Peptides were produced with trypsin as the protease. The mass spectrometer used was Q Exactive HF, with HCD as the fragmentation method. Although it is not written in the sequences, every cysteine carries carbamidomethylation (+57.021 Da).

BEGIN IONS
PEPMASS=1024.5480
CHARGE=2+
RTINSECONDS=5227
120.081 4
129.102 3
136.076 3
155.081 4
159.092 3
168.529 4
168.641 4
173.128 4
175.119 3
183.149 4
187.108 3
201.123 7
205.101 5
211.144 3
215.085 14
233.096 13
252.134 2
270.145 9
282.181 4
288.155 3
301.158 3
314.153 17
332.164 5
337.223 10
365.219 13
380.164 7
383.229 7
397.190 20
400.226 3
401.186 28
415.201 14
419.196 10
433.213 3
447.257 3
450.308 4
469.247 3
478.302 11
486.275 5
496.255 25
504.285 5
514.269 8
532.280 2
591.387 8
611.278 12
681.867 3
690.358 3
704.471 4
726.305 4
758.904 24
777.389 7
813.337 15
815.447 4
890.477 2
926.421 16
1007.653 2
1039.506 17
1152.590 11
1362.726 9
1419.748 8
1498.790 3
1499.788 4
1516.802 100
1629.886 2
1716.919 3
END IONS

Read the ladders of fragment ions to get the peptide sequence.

The precursor's neutral mass is 2047.081 Da, given m/z 1024.5480 and charge 2+.

y series, read from the C-terminus, beginning at water plus a proton (19.018):
y1 175.119: +156.101 = R
y 496.255: +321.136 = an open gap
y 611.278: +115.023 = D
y 726.305: +115.027 = D
y 813.337: +87.032 = S
y 926.421: +113.084 = L/I
y 1039.506: +113.085 = L/I
y 1152.590: +113.084 = L/I
y 1362.726: +210.136 = possibly L/I + P (order not shown)
y 1419.748: +57.022 = G
y 1516.802: +97.054 = P
y 1629.886: +113.084 = L/I
y 1716.919: +87.033 = S
Beyond the last y ion, up to the whole peptide (MH+): 331.17 = an open gap

b series, read from the N-terminus, beginning at a proton (1.007):
b2 233.096: +232.089 = possibly M + T (order not shown)
b3 332.164: +99.068 = V
b4 419.196: +87.032 = S
b5 532.280: +113.084 = L/I

These singly charged ions give only part of the sequence: [232.089 Da]VSLPG[210.136 Da]LLLSDD[321.136 Da]R. Any L could be I.

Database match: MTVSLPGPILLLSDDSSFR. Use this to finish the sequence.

232.089 = MT (calculated 232.088)
210.136 = PI (calculated 210.137)
321.136 = SSF (calculated 321.132)
Peptide mass: 2047.066 Da (calculated).

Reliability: 90%
Identified fragments: imm. F (120.081), PG internal (155.081), TV-28 internal (173.128), y1 (175.119), LP-28 internal (183.149), VS internal (187.108), TV internal (201.123), a2 (205.101), LP internal (211.144), b2-18 (215.085), b2 (233.096), PGP internal (252.134), TVS-18 internal (270.145), TVS internal (288.155), b3-18 (314.153), b3 (332.164), LPGP internal (365.219), b4-18 (401.186), b4 (419.196), PGPIL internal (478.302), y4 (496.255), a5 (504.285), b5-18 (514.269), b5 (532.280), PGPILL internal (591.387), y5 (611.278), y12^2 (681.867), y6 (726.305), y14^2 (758.904), y7 (813.337), y15^2 (815.447), y8 (926.421), y9 (1039.506), y10 (1152.590), y12 (1362.726), y13 (1419.748), y14-18 (1498.790), y14-18+i (1499.788), y14 (1516.802), y15 (1629.886), y16 (1716.919)